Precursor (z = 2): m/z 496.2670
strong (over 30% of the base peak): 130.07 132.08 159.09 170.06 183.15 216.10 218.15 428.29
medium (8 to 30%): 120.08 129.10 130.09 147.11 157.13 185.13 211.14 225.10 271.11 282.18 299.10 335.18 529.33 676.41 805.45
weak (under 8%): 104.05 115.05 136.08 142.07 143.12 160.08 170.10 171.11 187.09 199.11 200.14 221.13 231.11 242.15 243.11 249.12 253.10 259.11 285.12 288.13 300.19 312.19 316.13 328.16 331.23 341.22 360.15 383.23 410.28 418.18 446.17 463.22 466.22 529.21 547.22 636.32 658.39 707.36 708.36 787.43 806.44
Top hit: WEFTPIAK
How sure: almost certain, 99%
PTMs: none
Molecular formula: C49H70N10O12
Precursor mass error: +2.0 ppm
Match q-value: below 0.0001
Stretches of unproven order: none
Ions assigned: 120.08: immonium F; 129.10: y_1-H2O; 130.09: y_1-NH3; 147.11: y_1; 159.09: immonium W; 200.14: y_2-H2O; 218.15: y_2; 282.18: internal PIA; 288.13: a_2; 312.19: internal TPI; 316.13: b_2; 331.23: y_3; 383.23: internal TPIA; 410.28: y_4-H2O; 428.29: y_4; 529.33: y_5; 658.39: y_6-H2O; 676.41: y_6; 805.45: y_7

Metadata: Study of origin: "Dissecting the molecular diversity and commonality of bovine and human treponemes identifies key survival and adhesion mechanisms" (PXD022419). Protease: trypsin. Data were collected on Q Exactive.